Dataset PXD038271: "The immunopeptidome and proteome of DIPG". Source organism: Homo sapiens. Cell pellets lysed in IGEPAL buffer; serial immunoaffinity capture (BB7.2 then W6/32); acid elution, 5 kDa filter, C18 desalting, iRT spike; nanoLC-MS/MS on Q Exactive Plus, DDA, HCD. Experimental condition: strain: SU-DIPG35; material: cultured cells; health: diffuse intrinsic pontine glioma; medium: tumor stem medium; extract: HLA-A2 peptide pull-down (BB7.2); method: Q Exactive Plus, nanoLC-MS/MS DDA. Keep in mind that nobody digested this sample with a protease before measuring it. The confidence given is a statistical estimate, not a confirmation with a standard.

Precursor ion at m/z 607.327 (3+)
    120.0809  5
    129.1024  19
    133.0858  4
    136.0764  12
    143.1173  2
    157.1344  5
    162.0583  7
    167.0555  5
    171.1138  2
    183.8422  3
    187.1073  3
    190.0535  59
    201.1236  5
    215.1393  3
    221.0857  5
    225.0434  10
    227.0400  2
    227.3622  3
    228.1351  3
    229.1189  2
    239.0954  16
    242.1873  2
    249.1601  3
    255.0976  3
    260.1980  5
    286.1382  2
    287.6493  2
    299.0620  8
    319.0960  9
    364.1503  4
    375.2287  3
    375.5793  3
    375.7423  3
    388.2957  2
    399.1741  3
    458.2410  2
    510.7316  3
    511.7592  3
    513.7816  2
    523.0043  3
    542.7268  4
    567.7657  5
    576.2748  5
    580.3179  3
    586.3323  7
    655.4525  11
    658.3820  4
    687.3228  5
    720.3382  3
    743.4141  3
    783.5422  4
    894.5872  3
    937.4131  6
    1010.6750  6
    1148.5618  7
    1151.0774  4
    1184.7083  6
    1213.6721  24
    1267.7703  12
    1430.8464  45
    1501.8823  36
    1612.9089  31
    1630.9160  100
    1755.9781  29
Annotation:
1630.9160,y(14)
190.0535,b(1)
1430.8464,y(12)
1501.8823,y(13)
1612.9089,y(14)-H2O
129.1024,y(1)-H2O
136.0764,imm Y
1267.7703,y(11)
655.4525,y(6)
319.0960,b(2)
162.0583,a(1)
1010.6750,y(9)
260.1980,y(2)
364.1503,int. EAY
783.5422,y(7)
228.1351,int. QV
894.5872,y(8)-NH3
255.0976,b(2)-CH4SO
242.1873,y(2)-H2O
388.2957,y(3)
Suggested sequence: [Acetyl]-M[Oxidation]EAYEQVQKGPLKLK (0.99)
Mods: acetylation on the N-terminus and oxidation on M1
Molecular formula: C81H134N20O25S
Matched intensity: 62%
Bond coverage: 9 of 14
Protein match: Protein FAM32A (FAM32A, Q9Y421)
Residues: 1-15
Organism: Homo sapiens